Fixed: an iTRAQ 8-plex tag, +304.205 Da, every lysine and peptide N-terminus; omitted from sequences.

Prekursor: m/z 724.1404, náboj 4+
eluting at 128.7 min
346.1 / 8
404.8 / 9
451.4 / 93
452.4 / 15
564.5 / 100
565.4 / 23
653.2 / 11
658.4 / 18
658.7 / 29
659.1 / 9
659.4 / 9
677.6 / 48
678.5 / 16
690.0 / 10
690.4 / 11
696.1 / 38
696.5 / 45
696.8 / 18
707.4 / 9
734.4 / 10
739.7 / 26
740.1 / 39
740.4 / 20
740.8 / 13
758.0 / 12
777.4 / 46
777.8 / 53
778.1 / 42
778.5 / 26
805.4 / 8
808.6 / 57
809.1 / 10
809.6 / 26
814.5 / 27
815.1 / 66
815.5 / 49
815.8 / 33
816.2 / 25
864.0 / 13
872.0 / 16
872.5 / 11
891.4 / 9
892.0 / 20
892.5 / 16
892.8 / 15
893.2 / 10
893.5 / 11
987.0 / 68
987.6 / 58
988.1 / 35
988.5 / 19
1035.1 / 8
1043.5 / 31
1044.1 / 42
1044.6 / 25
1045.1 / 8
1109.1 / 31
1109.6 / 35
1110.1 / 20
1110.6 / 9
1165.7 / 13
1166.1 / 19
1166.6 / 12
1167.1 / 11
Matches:
1. IITHPNFN[Deamidated]GNTLDN[Deamidated]DIMLIK 60%
2. IITHPNFNGN[Deamidated]TLDN[Deamidated]DIMLIK 10%
3. IITHPN[Deamidated]FNGNTLDN[Deamidated]DIMLIK 10%
The site of the modification is ambiguous.
Fragment matches, taking the likeliest candidate:
451.4 y1
564.5 y2
677.6 y3
808.6 y4
404.8 y4²⁺
707.4 b10²⁺
758.0 b11²⁺
814.5 b12²⁺
872.0 b13²⁺
987.0 b15²⁺
1043.5 b16²⁺
1109.1 b17²⁺
1165.7 b18²⁺
805.4 b12-H2O²⁺
452.4 y1 M+1
565.4 y2 M+1
678.5 y3 M+1

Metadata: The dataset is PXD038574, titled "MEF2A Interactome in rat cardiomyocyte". The sample was obtained from Rattus norvegicus. enzyme=trypsin. Measured on Orbitrap Fusion (CID). Fragment m/z values are accurate only to about 0.5.